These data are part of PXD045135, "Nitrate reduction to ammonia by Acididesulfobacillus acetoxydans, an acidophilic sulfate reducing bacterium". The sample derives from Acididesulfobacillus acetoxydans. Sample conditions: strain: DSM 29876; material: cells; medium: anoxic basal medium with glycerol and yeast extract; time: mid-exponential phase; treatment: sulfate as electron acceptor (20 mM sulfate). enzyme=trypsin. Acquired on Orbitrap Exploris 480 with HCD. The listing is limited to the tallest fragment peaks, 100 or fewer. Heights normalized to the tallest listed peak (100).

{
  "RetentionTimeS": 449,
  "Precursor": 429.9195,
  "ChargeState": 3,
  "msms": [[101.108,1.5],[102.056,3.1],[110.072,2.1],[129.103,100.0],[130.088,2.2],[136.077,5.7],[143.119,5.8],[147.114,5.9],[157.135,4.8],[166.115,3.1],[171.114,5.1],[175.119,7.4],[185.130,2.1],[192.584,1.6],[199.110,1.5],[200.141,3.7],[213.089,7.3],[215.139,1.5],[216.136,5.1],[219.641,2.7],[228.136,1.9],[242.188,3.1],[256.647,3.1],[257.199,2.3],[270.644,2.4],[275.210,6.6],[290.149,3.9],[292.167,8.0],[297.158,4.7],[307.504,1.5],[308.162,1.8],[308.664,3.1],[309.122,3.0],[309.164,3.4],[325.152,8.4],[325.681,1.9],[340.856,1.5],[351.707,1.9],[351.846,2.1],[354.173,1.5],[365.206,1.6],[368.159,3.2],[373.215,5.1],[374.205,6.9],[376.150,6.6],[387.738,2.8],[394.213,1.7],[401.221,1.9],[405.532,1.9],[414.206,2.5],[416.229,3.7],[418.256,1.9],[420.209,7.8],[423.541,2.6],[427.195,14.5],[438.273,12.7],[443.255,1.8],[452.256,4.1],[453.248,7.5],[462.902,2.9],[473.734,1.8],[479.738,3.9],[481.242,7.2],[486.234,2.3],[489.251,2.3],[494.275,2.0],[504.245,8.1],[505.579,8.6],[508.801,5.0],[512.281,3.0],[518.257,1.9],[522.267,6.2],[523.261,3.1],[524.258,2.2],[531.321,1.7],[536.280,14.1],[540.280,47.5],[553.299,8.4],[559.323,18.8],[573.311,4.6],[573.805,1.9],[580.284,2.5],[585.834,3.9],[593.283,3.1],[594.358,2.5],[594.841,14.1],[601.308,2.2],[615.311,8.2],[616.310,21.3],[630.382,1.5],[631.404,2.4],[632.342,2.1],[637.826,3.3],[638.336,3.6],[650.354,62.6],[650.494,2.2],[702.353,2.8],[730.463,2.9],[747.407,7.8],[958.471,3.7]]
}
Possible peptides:
1. VATIEKVESRR 90%
Modified residues: none
Elemental formula: C54H98N18O18
Precursor error: +4.7 ppm
Share of listed intensity explained: 13%
Bonds covered: 8 of 10
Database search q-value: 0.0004
Organism: Acididesulfobacillus acetoxydans
Neutral mass: 1286.737 Da
Order not fixed by the main ion series: K6-E8
Fragment ions: imm K 101.108 | imm E 102.056 | a2+ 143.119 | y2++ 166.115 | b2+ 171.114 | y1+ 175.119 | y6++ 387.738 | y3-NH3+ 401.221 | y3+ 418.256 | y7-H2O++ 443.255 | y7++ 452.256 | y8++ 508.801 | y9++ 559.323 | y10-H2O++ 585.834 | y10++ 594.841